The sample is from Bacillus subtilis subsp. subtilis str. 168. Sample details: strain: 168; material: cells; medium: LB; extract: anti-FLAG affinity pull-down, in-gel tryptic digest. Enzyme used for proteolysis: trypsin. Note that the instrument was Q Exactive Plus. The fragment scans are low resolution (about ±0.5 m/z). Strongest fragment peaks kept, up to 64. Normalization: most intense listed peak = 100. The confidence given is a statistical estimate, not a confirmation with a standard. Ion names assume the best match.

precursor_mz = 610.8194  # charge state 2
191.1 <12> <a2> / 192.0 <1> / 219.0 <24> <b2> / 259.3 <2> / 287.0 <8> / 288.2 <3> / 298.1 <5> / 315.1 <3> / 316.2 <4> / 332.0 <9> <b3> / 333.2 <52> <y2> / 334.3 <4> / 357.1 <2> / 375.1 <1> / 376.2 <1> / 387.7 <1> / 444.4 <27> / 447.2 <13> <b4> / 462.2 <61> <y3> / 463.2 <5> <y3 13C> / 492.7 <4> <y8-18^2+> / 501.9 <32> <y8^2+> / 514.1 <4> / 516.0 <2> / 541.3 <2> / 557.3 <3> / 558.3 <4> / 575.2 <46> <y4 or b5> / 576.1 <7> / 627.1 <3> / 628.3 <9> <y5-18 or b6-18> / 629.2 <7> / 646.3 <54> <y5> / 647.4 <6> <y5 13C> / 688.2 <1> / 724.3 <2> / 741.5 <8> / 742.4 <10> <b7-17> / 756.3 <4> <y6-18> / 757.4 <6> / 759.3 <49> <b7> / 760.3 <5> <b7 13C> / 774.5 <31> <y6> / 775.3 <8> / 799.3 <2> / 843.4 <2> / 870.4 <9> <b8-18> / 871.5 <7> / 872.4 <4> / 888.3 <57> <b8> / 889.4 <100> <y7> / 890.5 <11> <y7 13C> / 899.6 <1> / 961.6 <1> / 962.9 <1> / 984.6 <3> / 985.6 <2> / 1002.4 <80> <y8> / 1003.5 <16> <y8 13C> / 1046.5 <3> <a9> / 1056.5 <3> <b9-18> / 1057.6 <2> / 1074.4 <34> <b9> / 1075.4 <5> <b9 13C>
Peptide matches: {"AFIDQALEWK": "99%"}
Modifications: none
Error: +0.4 ppm
Cleavages seen: 7 of 9
Protein match: Ribosome-associated protein quality control protein P2 (rqcP2, P71020)
Residues whose order the peaks leave open: A1-F2, A6-L7